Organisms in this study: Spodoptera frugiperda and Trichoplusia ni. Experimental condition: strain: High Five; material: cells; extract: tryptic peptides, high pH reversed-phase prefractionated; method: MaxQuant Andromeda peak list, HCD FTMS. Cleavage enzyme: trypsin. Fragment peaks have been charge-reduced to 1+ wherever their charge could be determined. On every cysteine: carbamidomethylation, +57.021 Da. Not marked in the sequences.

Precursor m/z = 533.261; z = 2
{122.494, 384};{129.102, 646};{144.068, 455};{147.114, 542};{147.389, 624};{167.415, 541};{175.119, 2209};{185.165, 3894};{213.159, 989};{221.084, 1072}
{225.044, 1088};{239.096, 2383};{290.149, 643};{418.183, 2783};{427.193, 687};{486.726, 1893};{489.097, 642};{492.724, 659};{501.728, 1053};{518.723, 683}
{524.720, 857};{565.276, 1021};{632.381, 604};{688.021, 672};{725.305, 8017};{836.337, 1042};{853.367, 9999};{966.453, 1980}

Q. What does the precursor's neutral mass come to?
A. Neutral mass: 1064.507 Da; formula: (m/z − 1.00728) × 2.

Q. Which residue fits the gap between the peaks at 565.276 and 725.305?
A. Delta = 160.029; match: cysteine (C) with carbamidomethylation (residue mass 160.031).

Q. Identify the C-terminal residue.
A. R = arginine.

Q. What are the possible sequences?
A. VLQCQFDR
P(correct): 0.99

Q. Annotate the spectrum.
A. y1 (175.119), y2 (290.149), y4 (565.276), y5 (725.305), y6 (853.367), y6 2+ (427.193), y7 (966.453), b2 (213.159), y6-NH3 (836.337), y6-H2O 2+ (418.183), a2 (185.165)

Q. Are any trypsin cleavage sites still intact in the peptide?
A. No.

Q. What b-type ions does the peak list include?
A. b2.

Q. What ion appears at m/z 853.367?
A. Assignment for m/z 853.367: y6, i.e. the last 6 residues (QCQFDR), charge 1+.